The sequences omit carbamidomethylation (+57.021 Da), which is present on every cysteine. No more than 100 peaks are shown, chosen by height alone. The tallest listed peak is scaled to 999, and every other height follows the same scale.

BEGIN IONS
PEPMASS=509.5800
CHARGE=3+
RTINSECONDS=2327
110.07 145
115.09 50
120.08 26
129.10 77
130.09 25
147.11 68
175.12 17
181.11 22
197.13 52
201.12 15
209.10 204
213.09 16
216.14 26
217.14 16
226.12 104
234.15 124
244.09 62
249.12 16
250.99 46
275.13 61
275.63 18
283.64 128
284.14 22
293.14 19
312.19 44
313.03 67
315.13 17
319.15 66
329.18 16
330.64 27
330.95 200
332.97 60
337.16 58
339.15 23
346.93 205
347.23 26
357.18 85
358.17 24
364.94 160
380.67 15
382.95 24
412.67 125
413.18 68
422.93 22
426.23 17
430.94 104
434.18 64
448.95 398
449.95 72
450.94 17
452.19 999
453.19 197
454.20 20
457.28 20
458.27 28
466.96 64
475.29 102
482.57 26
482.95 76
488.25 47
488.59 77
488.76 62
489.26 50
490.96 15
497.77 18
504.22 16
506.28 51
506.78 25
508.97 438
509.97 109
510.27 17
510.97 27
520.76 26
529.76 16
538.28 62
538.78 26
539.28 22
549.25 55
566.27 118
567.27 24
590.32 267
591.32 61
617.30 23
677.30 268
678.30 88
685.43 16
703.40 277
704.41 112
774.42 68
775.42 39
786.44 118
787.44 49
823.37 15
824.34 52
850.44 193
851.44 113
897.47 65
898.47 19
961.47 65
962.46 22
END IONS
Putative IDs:
1. HAQDPQM(ox)LDQLSK	probable
Modified residues: oxidation on M7 | Calculated monoisotopic mass: 1525.7195 Da | Matched intensity: 61% | Cleavages seen: 11 of 12 | Protein: LIM domain-binding protein 1 (LDB1, Q86U70) | Location: 216-228 | Order not fixed by the main ion series: H1-A2
Fragment assignments:
m/z 452.19: b4
m/z 703.40: y6
m/z 677.30: b6
m/z 590.32: y5
m/z 209.10: b2
m/z 453.19: b4 isotope
m/z 850.44: y7
m/z 110.07: imm. H
m/z 412.67: b7++
m/z 234.15: y2
m/z 786.44: y7-CH4SO
m/z 851.44: y7 isotope
m/z 704.41: y6 isotope
m/z 226.12: internal PQ
m/z 475.29: y4
m/z 678.30: b6 isotope
m/z 357.18: internal LDQ
m/z 488.59: parent-CH4SO+++ isotope
m/z 129.10: y1-H2O
m/z 413.18: b7++ isotope
m/z 147.11: y1
m/z 319.15: b3-H2O
m/z 961.47: y8-NH3
m/z 434.18: b4-H2O
m/z 244.09: internal QD
m/z 538.28: y9++
m/z 591.32: y5 isotope
m/z 275.13: b5++
m/z 337.16: b3
m/z 549.25: b5
m/z 824.34: b7
m/z 506.28: y9-CH4SO++
m/z 787.44: y7-CH4SO isotope
m/z 488.25: parent-CH4SO+++
m/z 458.27: y4-NH3
m/z 330.64: b6-NH3++
m/z 216.14: y2-H2O
m/z 347.23: y3
m/z 538.78: y9++ isotope
m/z 506.78: y9-CH4SO++ isotope
m/z 130.09: y1-NH3
m/z 339.15: b6++
m/z 539.28: y9++ 2nd isotope
m/z 962.46: y8-NH3 isotope
m/z 181.11: a2
m/z 457.28: y4-H2O
m/z 454.20: b4 2nd isotope
m/z 275.63: b5++ isotope
m/z 315.13: internal AQD
m/z 329.18: internal QLS
m/z 529.76: y9-NH3++
m/z 213.09: internal DP
m/z 504.22: internal QM(ox)LD
m/z 201.12: internal LS

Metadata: Sample organism: Homo sapiens. Peptides were fragmented with HCD.